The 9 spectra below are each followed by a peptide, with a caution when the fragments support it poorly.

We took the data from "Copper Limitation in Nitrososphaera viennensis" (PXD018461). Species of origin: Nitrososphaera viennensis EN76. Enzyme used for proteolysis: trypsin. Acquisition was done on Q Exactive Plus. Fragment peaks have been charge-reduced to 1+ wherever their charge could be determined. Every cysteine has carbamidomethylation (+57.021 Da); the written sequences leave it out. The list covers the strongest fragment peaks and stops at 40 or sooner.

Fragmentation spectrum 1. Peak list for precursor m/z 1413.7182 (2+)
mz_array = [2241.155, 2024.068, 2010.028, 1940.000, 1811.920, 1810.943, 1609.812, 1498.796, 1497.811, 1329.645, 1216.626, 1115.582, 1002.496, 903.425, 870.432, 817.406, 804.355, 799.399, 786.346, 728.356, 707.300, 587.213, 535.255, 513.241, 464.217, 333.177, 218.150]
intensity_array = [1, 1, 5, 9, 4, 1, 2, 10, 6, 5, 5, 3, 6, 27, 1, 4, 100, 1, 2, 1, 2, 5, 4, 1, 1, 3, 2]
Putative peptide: ALASSSASAAAGAGQQPLATLVVPGDAMDAK (fairly confident, 90%)
Modified residues: none; Precursor mass error: -0.4 ppm; Backbone bonds with an ion: 13 of 30; Residues the ladder does not order: A1-A10, A11-A13, G14-Q16, P17-A19, G25-D26, A30-K31
Annotated peaks:
- y8, 804.355
- y9, 903.425
- y15, 1497.811
- y10, 1002.496
- y12, 1216.626
- internal-PGDAMD, 587.213
- y21, 2010.028
- b16, 1329.645
- y5, 535.255
- b10, 817.406
- y11, 1115.582
- y3, 333.177
- y2, 218.150
- y8-H2O, 786.346
- y7, 707.300
- y18, 1810.943
- b11-H2O, 870.432
- y4, 464.217
- b10-H2O, 799.399
- b9-H2O, 728.356

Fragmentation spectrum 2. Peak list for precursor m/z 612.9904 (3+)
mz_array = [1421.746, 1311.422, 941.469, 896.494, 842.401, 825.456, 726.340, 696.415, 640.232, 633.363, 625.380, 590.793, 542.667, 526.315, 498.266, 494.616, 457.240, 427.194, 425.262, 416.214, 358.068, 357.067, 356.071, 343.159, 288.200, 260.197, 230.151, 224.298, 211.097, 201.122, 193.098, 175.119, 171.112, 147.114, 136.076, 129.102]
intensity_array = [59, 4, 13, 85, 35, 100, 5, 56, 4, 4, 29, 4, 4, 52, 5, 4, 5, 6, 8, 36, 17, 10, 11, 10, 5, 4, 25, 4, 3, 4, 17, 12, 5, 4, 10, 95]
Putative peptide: TKGEPGTGNVAEAVTHIR (confident, 98%)
Modified residues: none; Precursor mass error: +0.2 ppm; Backbone bonds with an ion: 11 of 17; Residues the ladder does not order: T1-K2, G3-E4, P5-N9
Annotated peaks:
- y7, 825.456
- y8, 896.494
- y14, 1421.746
- y6, 696.415
- y4, 526.315
- b4, 416.214
- b9, 842.401
- y5, 625.380
- b2, 230.151
- b10, 941.469
- y1, 175.119
- y3, 425.262
- internal-PGTGN, 427.194
- internal-VA, 171.112
- y2, 288.200
- internal-VT, 201.122

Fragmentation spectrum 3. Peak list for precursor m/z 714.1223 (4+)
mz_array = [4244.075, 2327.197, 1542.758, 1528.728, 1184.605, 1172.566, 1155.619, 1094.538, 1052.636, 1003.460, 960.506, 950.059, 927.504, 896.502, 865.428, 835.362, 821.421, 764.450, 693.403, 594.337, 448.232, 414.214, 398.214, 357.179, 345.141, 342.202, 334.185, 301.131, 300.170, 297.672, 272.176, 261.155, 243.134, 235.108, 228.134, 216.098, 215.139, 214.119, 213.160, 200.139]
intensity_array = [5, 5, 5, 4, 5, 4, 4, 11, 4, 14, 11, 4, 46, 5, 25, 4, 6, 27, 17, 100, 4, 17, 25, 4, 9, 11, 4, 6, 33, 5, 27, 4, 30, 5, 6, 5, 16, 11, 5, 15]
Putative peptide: IWNIEGIDRVTWSQEVYAVPVHNK (fairly confident, 90%)
Modified residues: none; Precursor mass error: -0.3 ppm; Backbone bonds with an ion: 10 of 23; Residues the ladder does not order: I1-W2, E5-Q14, E15-V16, P20-V21, N23-K24
Annotated peaks:
- y5, 594.337
- y8, 927.504
- b2, 300.170
- internal-IE, 243.134
- a2, 272.176
- y7, 764.450
- y3, 398.214
- y6, 693.403
- b3, 414.214
- internal-IE-CO, 215.139
- internal-NI-CO, 200.139
- internal-SQE, 345.141
- internal-WN, 301.131
- internal-NI, 228.134
- internal-SQ, 216.098
- y20, 2327.197
- internal-YA, 235.108
- y5++, 297.672
- y2, 261.155
- y10, 1155.619
- internal-NIE, 357.179
- internal-PVHN, 448.232

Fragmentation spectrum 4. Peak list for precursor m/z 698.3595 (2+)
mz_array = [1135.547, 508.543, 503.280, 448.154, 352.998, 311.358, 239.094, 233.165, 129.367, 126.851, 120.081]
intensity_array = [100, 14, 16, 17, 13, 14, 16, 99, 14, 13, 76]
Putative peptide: IFSDASEKEITR (tentative, 60%); something else (tentative, 40%)
Annotated peaks:
- y10, 1135.547
- a2, 233.165
- immonium F, 120.081

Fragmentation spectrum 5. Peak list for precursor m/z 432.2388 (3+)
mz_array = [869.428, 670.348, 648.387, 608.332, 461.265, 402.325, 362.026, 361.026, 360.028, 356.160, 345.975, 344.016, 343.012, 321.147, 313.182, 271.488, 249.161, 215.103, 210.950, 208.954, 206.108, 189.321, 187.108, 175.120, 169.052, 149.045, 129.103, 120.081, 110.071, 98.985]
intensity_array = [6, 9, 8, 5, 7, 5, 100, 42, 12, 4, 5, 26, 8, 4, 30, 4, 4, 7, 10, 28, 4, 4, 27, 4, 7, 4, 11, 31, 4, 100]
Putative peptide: RGVELDFFRR (tentative, 60%); something else (tentative, 40%)
Annotated peaks:
- immonium F, 120.081
- y4++, 313.182
- b6, 670.348
- y3-NH3, 461.265
- y4-NH3, 608.332
- y1, 175.120

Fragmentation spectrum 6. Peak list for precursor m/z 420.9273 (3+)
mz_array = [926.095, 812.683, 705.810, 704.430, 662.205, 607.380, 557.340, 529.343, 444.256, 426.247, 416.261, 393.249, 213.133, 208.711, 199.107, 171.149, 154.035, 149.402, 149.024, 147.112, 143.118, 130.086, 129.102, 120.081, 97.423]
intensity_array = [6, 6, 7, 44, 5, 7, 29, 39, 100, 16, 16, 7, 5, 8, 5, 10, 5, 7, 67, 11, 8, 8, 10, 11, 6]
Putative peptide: RISSLPTLFVK (confident, 99%)
Modified residues: none; Precursor mass error: -0.1 ppm; Backbone bonds with an ion: 5 of 10; Residues the ladder does not order: R1-S4, T7-L8, F9-V10
Annotated peaks:
- b4, 444.256
- y6, 704.430
- a5, 529.343
- b5, 557.340
- a4, 416.261
- b4-H2O, 426.247
- y1, 147.112
- immonium F, 120.081
- y1-H2O, 129.102
- y1-NH3, 130.086
- y5, 607.380
- y3, 393.249
- internal-PT, 199.107

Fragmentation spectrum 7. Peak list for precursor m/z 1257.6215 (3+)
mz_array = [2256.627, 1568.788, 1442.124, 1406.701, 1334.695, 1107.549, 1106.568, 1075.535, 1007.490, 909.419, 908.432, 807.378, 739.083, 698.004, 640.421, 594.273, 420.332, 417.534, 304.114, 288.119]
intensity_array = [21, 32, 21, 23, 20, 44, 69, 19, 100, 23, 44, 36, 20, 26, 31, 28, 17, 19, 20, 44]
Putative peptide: VSNVNKDQVSYWINEIANQYADLVVTNVSTGSDK (tentative, 60%); something else (tentative, 40%)
Annotated peaks:
- y10, 1007.490
- y11, 1106.568
- y9, 908.432
- y8, 807.378
- y15, 1568.788
- y6, 594.273
- y13, 1334.695

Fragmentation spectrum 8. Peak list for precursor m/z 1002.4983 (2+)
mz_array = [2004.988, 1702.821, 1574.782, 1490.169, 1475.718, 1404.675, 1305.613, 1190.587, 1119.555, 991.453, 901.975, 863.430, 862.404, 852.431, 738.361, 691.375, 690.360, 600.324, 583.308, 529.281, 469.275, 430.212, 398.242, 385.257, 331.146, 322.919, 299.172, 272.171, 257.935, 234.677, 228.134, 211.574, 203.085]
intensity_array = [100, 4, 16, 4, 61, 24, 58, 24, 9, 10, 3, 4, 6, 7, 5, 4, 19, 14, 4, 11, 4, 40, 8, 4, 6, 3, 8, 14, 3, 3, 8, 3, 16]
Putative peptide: MAVGAVAVDAKEGDMSSLPR (confident, 99%)
Modified residues: none; Precursor mass error: +0.2 ppm; Backbone bonds with an ion: 13 of 19; Residues the ladder does not order: M1-A2, G4-A5, G13-D14, M15-S17, P19-R20
Annotated peaks:
- y14, 1475.718
- y12, 1305.613
- b5, 430.212
- y11, 1190.587
- y13, 1404.675
- y6, 690.360
- b2, 203.085
- y15, 1574.782
- y2, 272.171
- b7, 600.324
- b6, 529.281
- y9, 991.453
- y10, 1119.555
- internal-AVGA, 299.172
- internal-AVG, 228.134
- y8, 862.404
- y14++, 738.361
- y17, 1702.821
- y3, 385.257

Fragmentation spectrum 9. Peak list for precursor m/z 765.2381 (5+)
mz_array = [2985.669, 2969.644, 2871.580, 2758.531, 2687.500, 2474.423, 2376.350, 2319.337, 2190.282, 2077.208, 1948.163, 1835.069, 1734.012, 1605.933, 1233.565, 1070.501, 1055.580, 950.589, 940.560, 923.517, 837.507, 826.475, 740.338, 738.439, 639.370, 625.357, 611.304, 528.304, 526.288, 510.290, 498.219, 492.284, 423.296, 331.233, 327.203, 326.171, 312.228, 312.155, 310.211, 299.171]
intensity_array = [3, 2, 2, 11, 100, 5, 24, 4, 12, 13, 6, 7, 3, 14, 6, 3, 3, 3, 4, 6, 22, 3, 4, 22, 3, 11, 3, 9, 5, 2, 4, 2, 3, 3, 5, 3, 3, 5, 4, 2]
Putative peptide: IVVTDPIVLNAPDVGEIEITKPINLIDKTHKDLAK (confident, 99%)
Modified residues: none; Precursor mass error: -0.3 ppm; Backbone bonds with an ion: 19 of 34; Residues the ladder does not order: I1-V3, T4-D5, P12-V14, P22-I26, K28-D32, L33-K35
Annotated peaks:
- y24, 2687.500
- y21, 2376.350
- b7, 738.439
- b8, 837.507
- y14, 1605.933
- y18, 2077.208
- y19, 2190.282
- b6, 625.357
- y25, 2758.531
- b5, 528.304
- y16, 1835.069
- y17, 1948.163
- y8-NH3, 923.517
- internal-PDV, 312.155
- internal-VLN, 327.203
- internal-PDVGE, 498.219
- internal-PIV, 310.211
- y20, 2319.337
- y8, 940.560
- y3, 331.233
- b9, 950.589
- y15, 1734.012
- y9, 1055.580
- internal-DPI, 326.171
- b3, 312.228
- internal-PDVGEI, 611.304
- internal-PIVL, 423.296
- y27, 2985.669
- b5-H2O, 510.290
- internal-LNA, 299.171